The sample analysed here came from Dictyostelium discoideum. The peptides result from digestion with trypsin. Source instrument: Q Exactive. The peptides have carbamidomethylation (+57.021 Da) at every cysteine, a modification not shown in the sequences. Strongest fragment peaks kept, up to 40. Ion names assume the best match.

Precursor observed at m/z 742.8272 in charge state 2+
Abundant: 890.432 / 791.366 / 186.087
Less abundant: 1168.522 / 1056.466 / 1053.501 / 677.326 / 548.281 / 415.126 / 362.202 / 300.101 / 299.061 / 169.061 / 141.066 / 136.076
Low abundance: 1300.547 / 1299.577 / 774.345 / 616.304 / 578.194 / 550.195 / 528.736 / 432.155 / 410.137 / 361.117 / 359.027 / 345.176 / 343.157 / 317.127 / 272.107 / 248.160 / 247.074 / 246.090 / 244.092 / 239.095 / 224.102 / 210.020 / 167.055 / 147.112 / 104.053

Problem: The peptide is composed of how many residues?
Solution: Residue count: 12.

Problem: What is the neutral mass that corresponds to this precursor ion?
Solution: 1483.640 Da. Working: subtract the proton mass 1.00728 from the m/z, then multiply by 2.

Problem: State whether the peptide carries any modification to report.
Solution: No, none.

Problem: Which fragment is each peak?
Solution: 147.112 -> y1; 248.160 -> y2; 362.202 -> y3; 548.281 -> y4; 677.326 -> y5; 791.366 -> y6; 890.432 -> y7; 1053.501 -> y8; 1168.522 -> y9; 1299.577 -> y10; 186.087 -> b2; 317.127 -> b3; 432.155 -> b4; 345.176 -> y3-NH3; 774.345 -> y6-NH3; 169.061 -> b2-NH3; 300.101 -> b3-NH3; 415.126 -> b4-NH3; 578.194 -> b5-NH3; 244.092 -> internal NE; 246.090 -> internal NM; 247.074 -> internal MD; 361.117 -> internal NMD; 410.137 -> internal MDY; 104.053 -> immonium M; 136.076 -> immonium Y

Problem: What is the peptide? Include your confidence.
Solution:
1) ANMDYVNEWNTK - firm, 99%

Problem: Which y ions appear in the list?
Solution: y1, y2, y3, y4, y5, y6, y7, y8, y9 and y10.

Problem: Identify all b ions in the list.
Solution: b2, b3 and b4.

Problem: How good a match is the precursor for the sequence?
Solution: A theoretical m/z of 742.8274 puts the error at -0.2 ppm.